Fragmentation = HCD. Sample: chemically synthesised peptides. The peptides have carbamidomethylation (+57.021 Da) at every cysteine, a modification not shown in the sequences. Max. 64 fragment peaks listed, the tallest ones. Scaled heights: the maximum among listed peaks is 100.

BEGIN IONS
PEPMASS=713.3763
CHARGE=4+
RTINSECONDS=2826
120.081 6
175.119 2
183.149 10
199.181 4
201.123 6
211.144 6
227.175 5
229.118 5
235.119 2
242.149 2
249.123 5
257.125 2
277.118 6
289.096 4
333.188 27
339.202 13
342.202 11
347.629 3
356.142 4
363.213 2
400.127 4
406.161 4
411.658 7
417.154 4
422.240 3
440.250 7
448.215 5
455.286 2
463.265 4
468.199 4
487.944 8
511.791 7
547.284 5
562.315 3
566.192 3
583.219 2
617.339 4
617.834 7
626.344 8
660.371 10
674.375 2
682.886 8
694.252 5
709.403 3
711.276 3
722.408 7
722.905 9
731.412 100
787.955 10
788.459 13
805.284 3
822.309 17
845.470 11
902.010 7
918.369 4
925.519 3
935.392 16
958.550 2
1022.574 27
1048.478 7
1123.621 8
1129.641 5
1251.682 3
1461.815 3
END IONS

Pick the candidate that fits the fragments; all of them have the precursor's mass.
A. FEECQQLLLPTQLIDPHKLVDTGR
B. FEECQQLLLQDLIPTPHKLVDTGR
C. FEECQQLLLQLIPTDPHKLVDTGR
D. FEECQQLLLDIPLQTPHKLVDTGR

D. Matched b and y ions stand at 20 for A, 22 for B, 20 for C and 29 for D.

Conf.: high, 99%
Marked peaks:
120.081 → imm(F)
175.119 → y1+
183.149 → internal-IP-CO
199.181 → internal-LL-CO
201.123 → internal-LD-CO
211.144 → internal-IP
227.175 → internal-LL
229.118 → internal-LD
235.119 → internal-PH
242.149 → internal-QL
249.123 → a2+
257.125 → internal-QQ
277.118 → b2+
289.096 → internal-CQ
333.188 → y3+
339.202 → internal-PLQ
342.202 → internal-LLD
363.213 → internal-PHK
406.161 → b3+
417.154 → internal-CQQ
440.250 → internal-PLQT
448.215 → y4+
455.286 → internal-LLLD
463.265 → y8++
487.944 → y13+++
511.791 → y9++
547.284 → y5+
562.315 → y10++
566.192 → b4+
617.339 → y11-H2O++
617.834 → y11-NH3++
626.344 → y11++
660.371 → y6+
674.375 → y12-NH3++
682.886 → y12++
694.252 → b5+
722.408 → y13-H2O++
722.905 → y13-NH3++
731.412 → y13++
787.955 → y14++
788.459 → y7+
805.284 → b6-NH3+
822.309 → b6+
845.470 → y15++
902.010 → y16++
918.369 → b7-NH3+
925.519 → y8+
935.392 → b7+
958.550 → y17++
1022.574 → y9+
1048.478 → b8+
1123.621 → y10+
1251.682 → y11+
1461.815 → y13+